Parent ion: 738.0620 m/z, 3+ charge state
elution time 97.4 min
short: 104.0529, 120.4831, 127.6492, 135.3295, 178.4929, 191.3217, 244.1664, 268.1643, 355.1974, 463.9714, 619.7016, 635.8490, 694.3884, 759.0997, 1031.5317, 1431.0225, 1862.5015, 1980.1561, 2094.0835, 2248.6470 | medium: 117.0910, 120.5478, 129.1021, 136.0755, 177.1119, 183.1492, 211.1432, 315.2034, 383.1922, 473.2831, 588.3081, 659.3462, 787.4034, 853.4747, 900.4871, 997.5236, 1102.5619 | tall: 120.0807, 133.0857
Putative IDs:
* GSPLGDIPIFIAMIQAN(deam)GVAAR (prob. 0.90)
Chemical formula: C99H162N26O29S; Error: -3.6 ppm; Explained intensity: 37%; Backbone bonds with an ion: 9 of 21; Precursor neutral mass: 2211.164 Da; Residues whose order the peaks leave open: G1-L4, G5-F10, G18-R22
Ions assigned: y5 (473.28); y6 (588.31); y7 (659.35); y8 (787.40); y9 (900.49); y10 (1031.53); y11 (1102.56); b4 (355.20); b10 (997.52); int(PLG) (268.16); int(PLGD) (383.19); imm(M) (104.05); imm(F) (120.08)

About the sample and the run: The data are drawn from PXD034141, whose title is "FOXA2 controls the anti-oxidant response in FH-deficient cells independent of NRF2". Sample organism: Mus musculus. Cells dual crosslinked (DSG, formaldehyde), anti-FOXA2 or IgG immunoprecipitation, on-bead trypsin digestion, C18 cleanup; Dionex UltiMate 3000 UHPLC with Q Exactive HF, DDA top 10, HCD 28%, MS1 400-1600 m/z. Conditions of this sample: strain: Fh1fl/fl cell line; material: cells; genotype: wild type (Fh1 floxed); time: 48 hours culture; extract: RIME immunoprecipitation, on-bead tryptic digest. Digestion was done with trypsin. Tandem mass spectra were obtained on Q Exactive HF by means of HCD fragmentation.